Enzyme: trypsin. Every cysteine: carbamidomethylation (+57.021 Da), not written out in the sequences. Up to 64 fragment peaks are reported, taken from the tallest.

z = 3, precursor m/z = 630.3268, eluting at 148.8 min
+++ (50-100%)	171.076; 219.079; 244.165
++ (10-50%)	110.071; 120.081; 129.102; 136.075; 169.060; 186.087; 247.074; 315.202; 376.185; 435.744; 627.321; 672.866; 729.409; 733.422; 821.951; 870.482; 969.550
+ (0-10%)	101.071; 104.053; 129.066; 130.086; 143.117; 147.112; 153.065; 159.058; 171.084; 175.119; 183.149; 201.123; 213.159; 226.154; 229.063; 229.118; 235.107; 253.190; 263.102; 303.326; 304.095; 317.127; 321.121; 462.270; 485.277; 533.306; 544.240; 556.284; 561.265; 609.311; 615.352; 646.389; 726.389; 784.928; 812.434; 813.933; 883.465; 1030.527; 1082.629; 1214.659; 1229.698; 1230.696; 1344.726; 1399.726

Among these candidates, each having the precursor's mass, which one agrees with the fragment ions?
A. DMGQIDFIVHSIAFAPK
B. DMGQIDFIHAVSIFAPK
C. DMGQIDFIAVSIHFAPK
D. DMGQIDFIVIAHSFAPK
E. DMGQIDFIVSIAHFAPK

Option A, DMGQIDFIVHSIAFAPK.

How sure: 0.99
Assignments:
mz,ion
147.112,y1 +K
244.165,y2 +P
315.202,y3 +A
462.270,y4 +F
533.306,y5 +A
646.389,y6 +I
733.422,y7 +S
870.482,y8 +H
435.744,y8²⁺
969.550,y9 +V
485.277,y9²⁺
1082.629,y10 +I
1229.698,y11 +F
615.352,y11²⁺
1344.726,y12 +D
672.866,y12²⁺
729.409,y13²⁺ +I
821.951,y15²⁺ +GQ
247.074,b2 +DM
304.095,b3 +G
129.102,y1-H2O
130.086,y1-NH3
226.154,y2-H2O
784.928,y14-NH3²⁺
229.063,b2-H2O
219.079,a2
186.087,internal GQ
201.123,internal SI
213.159,internal IV
229.118,internal ID
235.107,internal DF-CO
263.102,internal DF
317.127,internal MGQ
376.185,internal IDF
101.071,Imm-Q
104.053,Imm-M
110.071,Imm-H
120.081,Imm-F
1230.696,y11+i